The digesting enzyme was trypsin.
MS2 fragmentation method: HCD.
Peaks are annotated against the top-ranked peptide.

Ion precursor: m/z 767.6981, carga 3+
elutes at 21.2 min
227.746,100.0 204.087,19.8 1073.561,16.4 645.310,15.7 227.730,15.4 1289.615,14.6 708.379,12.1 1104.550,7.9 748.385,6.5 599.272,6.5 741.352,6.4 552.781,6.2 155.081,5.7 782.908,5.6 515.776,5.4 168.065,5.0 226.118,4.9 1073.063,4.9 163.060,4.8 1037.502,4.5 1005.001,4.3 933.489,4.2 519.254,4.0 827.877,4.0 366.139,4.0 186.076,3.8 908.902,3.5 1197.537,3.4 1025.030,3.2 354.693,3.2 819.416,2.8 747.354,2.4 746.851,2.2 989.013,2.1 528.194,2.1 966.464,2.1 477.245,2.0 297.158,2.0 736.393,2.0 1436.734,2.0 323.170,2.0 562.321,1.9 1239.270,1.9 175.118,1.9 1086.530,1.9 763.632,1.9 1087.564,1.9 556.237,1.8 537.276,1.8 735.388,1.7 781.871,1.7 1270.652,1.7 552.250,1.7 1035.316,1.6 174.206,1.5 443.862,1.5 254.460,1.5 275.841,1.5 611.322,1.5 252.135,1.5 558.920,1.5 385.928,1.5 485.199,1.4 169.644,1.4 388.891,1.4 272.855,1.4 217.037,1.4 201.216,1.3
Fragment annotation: 562.321 -> y6 | 748.385 -> y8 +GE | 819.416 -> y9 +A | 1104.550 -> y12 +PST | 552.781 -> y12(2+) | 741.352 -> b8 | 966.464 -> b10 +PQ | 1037.502 -> b11 +A | 519.254 -> b11(2+) | 1197.537 -> b12 +C[Carbamidomethyl] | 599.272 -> b12(2+) | 297.158 -> b3-H2O
ID: KGEQGGPSPQAC[Carbamidomethyl]PSTAGEATSGVK
Estimated probability: 90%
Other possibilities: none in contention
PTMs: carbamidomethylation on C12
Theoretical neutral mass: 2300.0703 Da
Precursor mass error: +0.9 ppm
Bonds covered: 7 of 23
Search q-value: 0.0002
Precursor neutral mass: 2300.072 Da
Residues the ladder does not order: K1-S8, P9-Q10, P13-T15, G17-E18, A19-K24